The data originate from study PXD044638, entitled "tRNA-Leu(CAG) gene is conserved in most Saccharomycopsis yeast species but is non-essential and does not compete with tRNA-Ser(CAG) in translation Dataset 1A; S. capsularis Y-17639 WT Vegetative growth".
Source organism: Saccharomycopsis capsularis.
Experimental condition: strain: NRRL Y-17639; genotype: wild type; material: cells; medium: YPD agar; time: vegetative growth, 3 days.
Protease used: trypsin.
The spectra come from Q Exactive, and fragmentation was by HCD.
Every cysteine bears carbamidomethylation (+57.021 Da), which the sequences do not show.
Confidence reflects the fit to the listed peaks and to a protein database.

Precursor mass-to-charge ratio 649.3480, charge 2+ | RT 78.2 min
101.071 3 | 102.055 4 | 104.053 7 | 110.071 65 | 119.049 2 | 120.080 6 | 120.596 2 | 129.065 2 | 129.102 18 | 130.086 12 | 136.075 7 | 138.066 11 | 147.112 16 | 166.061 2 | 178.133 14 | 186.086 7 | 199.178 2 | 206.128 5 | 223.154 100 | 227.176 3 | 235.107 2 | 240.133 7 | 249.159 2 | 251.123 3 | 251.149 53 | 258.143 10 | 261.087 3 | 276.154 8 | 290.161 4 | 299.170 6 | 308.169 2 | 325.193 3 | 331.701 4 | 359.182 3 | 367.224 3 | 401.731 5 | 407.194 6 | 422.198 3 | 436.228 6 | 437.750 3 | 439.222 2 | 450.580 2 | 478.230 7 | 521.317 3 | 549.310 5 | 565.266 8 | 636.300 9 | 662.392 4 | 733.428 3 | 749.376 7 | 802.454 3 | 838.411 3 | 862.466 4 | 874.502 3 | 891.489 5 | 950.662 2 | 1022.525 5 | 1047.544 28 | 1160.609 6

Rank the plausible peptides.
HIGQLLASAMEK, 99%

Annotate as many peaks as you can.
* 147.112 = y1
* 276.154 = y2
* 407.194 = y3
* 478.230 = y4
* 565.266 = y5
* 636.300 = y6
* 749.376 = y7
* 862.466 = y8
* 1047.544 = y10
* 251.149 = b2
* 308.169 = b3
* 436.228 = b4
* 549.310 = b5
* 662.392 = b6
* 331.701 = b6++
* 733.428 = b7
* 367.224 = b7++
* 891.489 = b9
* 1022.525 = b10
* 129.102 = y1-H2O
* 130.086 = y1-NH3
* 258.143 = y2-H2O
* 290.161 = b3-H2O
* 802.454 = b8-H2O
* 401.731 = b8-H2O++
* 223.154 = a2
* 521.317 = a5
* 186.086 = GQ internal
* 199.178 = LL-CO internal
* 227.176 = LL internal
* 261.087 = ME internal
* 299.170 = IGQ internal
* 101.071 = imm(Q)
* 102.055 = imm(E)
* 104.053 = imm(M)
* 110.071 = imm(H)

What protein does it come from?
Chaperone ATPase (DASC09_038760, A0AAV5QPB2, Saccharomycopsis crataegensis), residues 178 to 189.